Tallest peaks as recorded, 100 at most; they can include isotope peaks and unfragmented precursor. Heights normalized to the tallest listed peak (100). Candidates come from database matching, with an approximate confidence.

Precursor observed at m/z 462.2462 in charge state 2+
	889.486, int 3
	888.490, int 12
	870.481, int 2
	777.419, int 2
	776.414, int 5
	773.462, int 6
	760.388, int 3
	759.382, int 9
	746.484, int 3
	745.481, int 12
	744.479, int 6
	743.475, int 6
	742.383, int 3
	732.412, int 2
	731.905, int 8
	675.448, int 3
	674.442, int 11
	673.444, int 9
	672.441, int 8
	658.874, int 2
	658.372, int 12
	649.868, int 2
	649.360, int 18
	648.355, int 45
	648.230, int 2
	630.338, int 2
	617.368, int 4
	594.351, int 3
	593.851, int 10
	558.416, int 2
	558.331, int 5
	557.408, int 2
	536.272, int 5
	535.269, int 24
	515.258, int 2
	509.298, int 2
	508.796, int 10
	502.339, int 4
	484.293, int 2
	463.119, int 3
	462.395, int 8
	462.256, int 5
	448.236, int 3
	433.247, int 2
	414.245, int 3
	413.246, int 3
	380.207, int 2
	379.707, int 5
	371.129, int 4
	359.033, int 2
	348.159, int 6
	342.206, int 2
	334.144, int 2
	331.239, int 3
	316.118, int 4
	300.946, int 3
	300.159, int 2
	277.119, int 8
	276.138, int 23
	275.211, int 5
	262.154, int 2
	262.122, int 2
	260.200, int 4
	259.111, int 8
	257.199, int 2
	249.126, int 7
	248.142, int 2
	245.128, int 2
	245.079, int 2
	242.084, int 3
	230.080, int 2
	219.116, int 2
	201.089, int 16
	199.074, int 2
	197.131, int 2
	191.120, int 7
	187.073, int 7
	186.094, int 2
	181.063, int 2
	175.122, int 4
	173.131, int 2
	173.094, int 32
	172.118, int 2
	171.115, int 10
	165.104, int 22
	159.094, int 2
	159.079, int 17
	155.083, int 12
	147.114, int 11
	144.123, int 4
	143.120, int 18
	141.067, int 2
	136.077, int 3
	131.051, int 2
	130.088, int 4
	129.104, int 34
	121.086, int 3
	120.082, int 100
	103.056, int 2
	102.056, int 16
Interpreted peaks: Imm-F (120.082), Imm-F iso1 (121.086), Imm-W (159.094), y1 (175.122), y2-NH3 (245.128), a2 (248.142), b2-NH3 (259.111), y2 (262.154), b2 (276.138), y6-H2O^2 (379.707), y6-H2O^2 iso1 (380.207), y3 (448.236), y4 (535.269), y4 iso1 (536.272), y5-H2O (630.338), y5 (648.355), y5 iso1 (649.360), y6-NH3 (759.382), y6-NH3 iso1 (760.388), y6 (776.414), y6 iso1 (777.419)
Peptide call: FQISWSR
Confidence: 99%
Chemical formula: C43H62N12O11
Theoretical neutral mass: 922.4661 Da
Error: +12.7 ppm
Intensity explained: 36%
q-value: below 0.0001
Neutral mass: 922.478 Da
Probably mixed in: AEDAFEAVKDGVDNLKK (4+), giving y1 (147.114), b2 (201.089), y2 (275.211), b3 (316.118), y4 (502.339), y5 (617.368), y7 (773.462), y8 (888.490)

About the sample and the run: The sample: material: bacterial cells; medium: meat simulation medium; time: exponential growth phase. enzyme=trypsin. Instrument: Q Exactive HF-X; fragmentation: HCD.